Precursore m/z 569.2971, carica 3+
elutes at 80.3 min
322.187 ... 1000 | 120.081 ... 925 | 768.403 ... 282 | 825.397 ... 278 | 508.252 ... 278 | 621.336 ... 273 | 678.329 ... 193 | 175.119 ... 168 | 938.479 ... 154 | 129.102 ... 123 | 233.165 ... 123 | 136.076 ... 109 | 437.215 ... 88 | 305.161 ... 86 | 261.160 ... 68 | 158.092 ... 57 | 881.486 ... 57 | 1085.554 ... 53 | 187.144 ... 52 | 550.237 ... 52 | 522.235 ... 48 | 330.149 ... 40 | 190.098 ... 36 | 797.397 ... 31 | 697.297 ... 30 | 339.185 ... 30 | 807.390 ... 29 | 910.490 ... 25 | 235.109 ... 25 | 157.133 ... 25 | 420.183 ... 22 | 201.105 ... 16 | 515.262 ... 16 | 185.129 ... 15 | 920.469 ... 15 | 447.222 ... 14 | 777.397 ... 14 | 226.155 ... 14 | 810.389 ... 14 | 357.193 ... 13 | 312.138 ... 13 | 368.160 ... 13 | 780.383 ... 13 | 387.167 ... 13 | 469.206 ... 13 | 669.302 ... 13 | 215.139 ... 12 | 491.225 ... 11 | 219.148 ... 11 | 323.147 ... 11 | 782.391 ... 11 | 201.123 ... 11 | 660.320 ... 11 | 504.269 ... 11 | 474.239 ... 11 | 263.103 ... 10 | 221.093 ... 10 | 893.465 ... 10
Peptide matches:
1) KPMTGYFLFLADFR (0.99)
Mods: none; Elemental formula: C83H120N18O19S; Explained intensity: 91%; Bond coverage: 11 of 13; Precursor neutral mass: 1704.869 Da; Residues whose order the peaks leave open: K1-P2, T4-G5
Matched peaks: imm(F) 120.081, imm(Y) 136.076, LA-CO internal 157.133, y1-NH3 158.092, y1 175.119, LA internal 185.129, GY internal 221.093, b2 226.155, FL-CO internal 233.165, DF-CO internal 235.109, FL internal 261.160, DF internal 263.103, y2-NH3 305.161, PMT-H2O internal 312.138, y2 322.187, PMT internal 330.149, b3-H2O 339.185, b3 357.193, GYF internal 368.160, PMTG internal 387.167, y3 437.215, FLAD internal 447.222, TGYF internal 469.206, y4-NH3 491.225, y4 508.252, b5 515.262, y5 621.336, b6-H2O 660.320, b6 678.329, PMTGYF internal 697.297, y6 768.403, y13-H2O++ 780.383, a7 797.397, b7-H2O 807.390, b7 825.397, y7 881.486, a8 910.490, b8-H2O 920.469, b8 938.479, b9 1085.554

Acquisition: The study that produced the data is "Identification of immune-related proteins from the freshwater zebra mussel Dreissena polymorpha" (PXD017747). The sample analysed here came from Dreissena polymorpha. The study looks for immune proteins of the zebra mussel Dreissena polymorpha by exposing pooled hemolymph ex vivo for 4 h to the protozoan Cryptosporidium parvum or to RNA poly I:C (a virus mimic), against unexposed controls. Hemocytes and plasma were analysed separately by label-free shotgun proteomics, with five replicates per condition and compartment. Proteins were subjected to digestion with trypsin. Instrument = Q Exactive HF.